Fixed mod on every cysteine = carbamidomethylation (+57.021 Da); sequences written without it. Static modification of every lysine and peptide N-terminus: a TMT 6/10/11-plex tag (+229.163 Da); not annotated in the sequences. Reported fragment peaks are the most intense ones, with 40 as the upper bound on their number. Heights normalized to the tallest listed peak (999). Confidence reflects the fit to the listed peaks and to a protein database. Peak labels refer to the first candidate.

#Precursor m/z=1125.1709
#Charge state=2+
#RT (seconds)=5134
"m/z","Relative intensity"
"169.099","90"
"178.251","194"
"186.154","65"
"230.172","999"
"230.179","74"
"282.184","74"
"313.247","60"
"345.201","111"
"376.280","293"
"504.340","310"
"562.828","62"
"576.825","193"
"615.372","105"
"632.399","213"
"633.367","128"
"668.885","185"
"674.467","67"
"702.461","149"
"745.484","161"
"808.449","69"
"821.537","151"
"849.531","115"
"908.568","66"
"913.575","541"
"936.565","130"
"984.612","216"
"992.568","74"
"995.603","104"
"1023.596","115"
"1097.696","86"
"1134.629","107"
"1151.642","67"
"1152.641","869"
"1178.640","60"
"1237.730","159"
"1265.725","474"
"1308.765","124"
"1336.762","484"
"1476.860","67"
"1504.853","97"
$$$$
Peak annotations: 230.172 = tag ion, 1152.641 = b6, 913.575 = y6, 1336.762 = b8, 1265.725 = b7, 504.340 = y2, 376.280 = y1, 984.612 = y7, 632.399 = y3, 668.885 = b8 2+, 745.484 = y4, 1237.730 = a7, 821.537 = a3, 702.461 = b2, 936.565 = b4, 633.367 = b7 2+, 1308.765 = a8, 1023.596 = b5, 849.531 = b3, 345.201 = b1, 1134.629 = b6-H2O, 615.372 = y3-NH3, 995.603 = a5, 1504.853 = b10, 169.099 = int(AP), 1097.696 = y8, 282.184 = int(IAP), 1476.860 = a10, 674.467 = a2, 908.568 = a4
Shortlist:
#1 DKFSSEIAPALQQK - very strong, 99%
Formula: C93[13C]12H172N21[15N]3O29
Intensity explained: 88%
Cleavages seen: 12 of 13
Protein match: Large ribosomal subunit protein uL5 (rplE, B8G1X8)
Residues: 6-19
Species: Desulfitobacterium hafniense
Measured neutral mass: 2248.327 Da
Order not shown by the fragments: P9-A10

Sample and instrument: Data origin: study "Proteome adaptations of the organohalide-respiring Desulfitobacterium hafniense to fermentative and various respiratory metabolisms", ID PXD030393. Species: Desulfitobacterium hafniense DCB-2. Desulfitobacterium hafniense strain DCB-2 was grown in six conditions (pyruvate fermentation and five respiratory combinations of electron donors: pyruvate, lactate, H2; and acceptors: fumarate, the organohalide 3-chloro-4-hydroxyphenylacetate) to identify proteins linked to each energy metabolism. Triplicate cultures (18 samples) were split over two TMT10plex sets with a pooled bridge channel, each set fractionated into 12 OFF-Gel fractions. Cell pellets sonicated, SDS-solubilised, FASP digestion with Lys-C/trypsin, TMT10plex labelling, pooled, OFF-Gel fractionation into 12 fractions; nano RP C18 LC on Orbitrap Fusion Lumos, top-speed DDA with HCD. The sample: strain: DCB-2; material: cells; extract: OFF-Gel peptide fraction; fraction: 07. The enzyme used for digestion was trypsin. Fragmentation by HCD; spectra measured on Orbitrap Fusion Lumos.